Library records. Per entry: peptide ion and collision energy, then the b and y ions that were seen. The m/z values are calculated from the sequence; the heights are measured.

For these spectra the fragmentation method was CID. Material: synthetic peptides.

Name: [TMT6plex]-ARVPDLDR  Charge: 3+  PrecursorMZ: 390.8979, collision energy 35
714.3781|2 (y_6)
615.3097|15 (y_5)
556.3768|2 (b_3)
518.2569|9 (y_4)
498.7874|100 (b_7 2+)
457.3084|1 (b_2)
441.2740|14 (b_6 2+)
403.2299|34 (y_3)
384.7319|58 (b_5 2+)
357.6927|1 (y_6 2+)
327.2184|2 (b_4 2+)
308.1585|20 (y_5 2+)
301.2073|3 (b_1)
290.1459|2 (y_2)
278.6920|4 (b_3 2+)
229.1579|27 (b_2 2+)
175.1190|36 (y_1)

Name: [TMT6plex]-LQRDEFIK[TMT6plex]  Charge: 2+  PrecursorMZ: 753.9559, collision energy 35
1164.6575|8 (y_7)
1131.6360|56 (b_7)
1036.5989|8 (y_6)
1018.5519|19 (b_6)
880.4977|44 (y_5)
871.4835|45 (b_5)
765.4708|88 (y_4)
742.4409|100 (b_4)
636.4282|83 (y_3)
627.4139|33 (b_3)
582.8323|21 (y_7 2+)
566.3217|17 (b_7 2+)
518.8030|5 (y_6 2+)
509.7796|13 (b_6 2+)
489.3598|24 (y_2)
471.3128|15 (b_2)
436.2454|10 (b_5 2+)
383.2390|5 (y_4 2+)
376.2757|77 (y_1)
371.7241|4 (b_4 2+)
343.2543|18 (b_1)

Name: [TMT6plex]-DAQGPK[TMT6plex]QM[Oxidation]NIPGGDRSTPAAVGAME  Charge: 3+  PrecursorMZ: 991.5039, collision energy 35
1557.8459|5 (b_10)
1415.6583|53 (y_15)
1347.7053|25 (b_23 2+)
1330.7190|5 (b_8)
1318.6056|5 (y_14)
1314.6572|38 (y_24 2+)
1312.1868|8 (b_22 2+)
1283.6760|28 (b_21 2+)
1261.5841|5 (y_13)
1234.1418|28 (b_20 2+)
1215.1094|10 (y_22 2+)
1204.5626|2 (y_12)
1198.6233|10 (b_19 2+)
1186.5986|10 (y_21 2+)
1183.6836|5 (b_7)
1138.0723|5 (y_20 2+)
1114.5784|10 (b_17 2+)
1089.5358|35 (y_11)
1055.6250|5 (b_6)
959.4433|67 (y_19 2+)
942.4879|100 (b_14 2+)
933.4346|15 (y_10)
895.4140|5 (y_18 2+)
884.9744|5 (b_13 2+)
856.4637|45 (b_12 2+)
846.4026|8 (y_9)
821.8963|2 (y_17 2+)
779.4266|48 (b_10 2+)
745.3549|12 (y_8)
722.8846|23 (b_9 2+)
708.3328|8 (y_15 2+)
665.8631|8 (b_8 2+)
659.8065|2 (y_14 2+)
601.3143|8 (b_4)
592.3454|10 (b_7 2+)
577.2650|2 (y_6)
544.2928|8 (b_3)
528.3161|5 (b_6 2+)
506.2279|5 (y_5)
416.2343|5 (b_2)
345.1971|18 (b_1)

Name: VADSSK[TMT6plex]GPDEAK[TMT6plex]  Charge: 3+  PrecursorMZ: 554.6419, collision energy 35
874.4832|32 (b_7)
845.4566|61 (y_6)
817.4617|46 (b_6)
788.4351|37 (y_5)
781.9249|10 (y_11 2+)
746.4064|51 (y_10 2+)
691.3824|20 (y_4)
688.8929|59 (y_9 2+)
645.3769|98 (y_8 2+)
643.8250|32 (b_11 2+)
608.3064|46 (b_10 2+)
601.8609|81 (y_7 2+)
576.3555|66 (y_3)
543.7851|88 (b_9 2+)
486.2716|20 (b_8 2+)
460.2038|100 (b_5)
447.3128|88 (y_2)
437.7452|22 (b_7 2+)
423.2319|85 (y_6 2+)
409.2345|27 (b_6 2+)
394.7212|95 (y_5 2+)
376.2757|83 (y_1)
373.1718|15 (b_4)
346.1948|2 (y_4 2+)
286.1397|12 (b_3)
171.1128|5 (b_2)

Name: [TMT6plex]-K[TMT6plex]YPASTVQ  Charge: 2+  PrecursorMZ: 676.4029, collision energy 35
1205.7294|9 (b_7)
1106.6610|9 (b_6)
1005.6133|4 (b_5)
918.5813|5 (b_4)
765.3777|7 (y_7)
750.4915|16 (b_2)
603.3683|100 (b_7 2+)
602.3144|19 (y_6)
587.4281|17 (b_1)
553.8342|69 (b_6 2+)
503.3103|22 (b_5 2+)
459.7943|14 (b_4 2+)
246.1448|2 (y_2)

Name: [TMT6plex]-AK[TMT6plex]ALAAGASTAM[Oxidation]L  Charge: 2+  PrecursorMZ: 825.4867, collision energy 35
1371.8361|10 (b_11)
1300.7990|6 (b_10)
1199.7512|8 (b_9)
1112.7192|20 (b_8)
1041.6821|7 (b_7)
984.6606|20 (b_6)
921.4710|1 (y_10)
913.6235|20 (b_5)
842.5864|10 (b_4)
808.3869|4 (y_9)
759.9393|100 (b_12 2+)
737.3498|17 (y_8)
729.5023|8 (b_3)
686.4216|73 (b_11 2+)
666.3127|4 (y_7)
658.4652|4 (b_2)
650.9031|26 (b_10 2+)
609.2913|2 (y_6)
600.3793|19 (b_9 2+)
556.8632|19 (b_8 2+)
538.2542|2 (y_5)
521.3447|9 (b_7 2+)
492.8340|7 (b_6 2+)
451.2221|1 (y_4)
350.1744|2 (y_3)
279.1373|4 (y_2)